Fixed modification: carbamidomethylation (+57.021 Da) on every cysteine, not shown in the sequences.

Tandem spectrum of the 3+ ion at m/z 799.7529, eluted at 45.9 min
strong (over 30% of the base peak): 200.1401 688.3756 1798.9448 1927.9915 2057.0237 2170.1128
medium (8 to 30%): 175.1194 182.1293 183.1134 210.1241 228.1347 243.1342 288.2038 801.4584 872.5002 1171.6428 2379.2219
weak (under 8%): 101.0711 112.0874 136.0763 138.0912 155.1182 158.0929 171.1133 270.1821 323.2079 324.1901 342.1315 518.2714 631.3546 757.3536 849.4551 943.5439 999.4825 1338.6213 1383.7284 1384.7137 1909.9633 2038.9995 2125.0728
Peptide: QVLEETGTRPDEVAAIGITNQR, 99%
Formula: C100H169N31O37
Error: +3.0 ppm
Explained intensity: 78%
Bond coverage: 14 of 21
Stretches of unproven order: Q1-V2, G7-R9, P10-D11, E12-V13, T19-Q21
Peak labels:
175.1194 → y1
518.2714 → y4
631.3546 → y5
688.3756 → y6
801.4584 → y7
872.5002 → y8
943.5439 → y9
1171.6428 → y11
1383.7284 → y13
849.4551 → y16(2+)
1798.9448 → y17
1927.9915 → y18
2057.0237 → y19
2170.1128 → y20
228.1347 → b2
158.0929 → y1-NH3
1909.9633 → y18-H2O
210.1241 → b2-H2O
323.2079 → b3-H2O
324.1901 → b3-NH3
1338.6213 → b12-NH3
101.0711 → a1
200.1401 → a2
171.1133 → int. VA
243.1342 → int. LE
342.1315 → int. PDE
112.0874 → immonium R-NH3

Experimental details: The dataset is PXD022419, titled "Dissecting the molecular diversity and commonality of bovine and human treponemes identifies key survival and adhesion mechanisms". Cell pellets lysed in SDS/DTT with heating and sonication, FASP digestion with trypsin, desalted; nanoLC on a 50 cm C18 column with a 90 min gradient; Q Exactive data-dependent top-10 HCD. Conditions of this sample: material: cell pellet. Peptides were generated by digestion with trypsin. Acquisition was done on Q Exactive.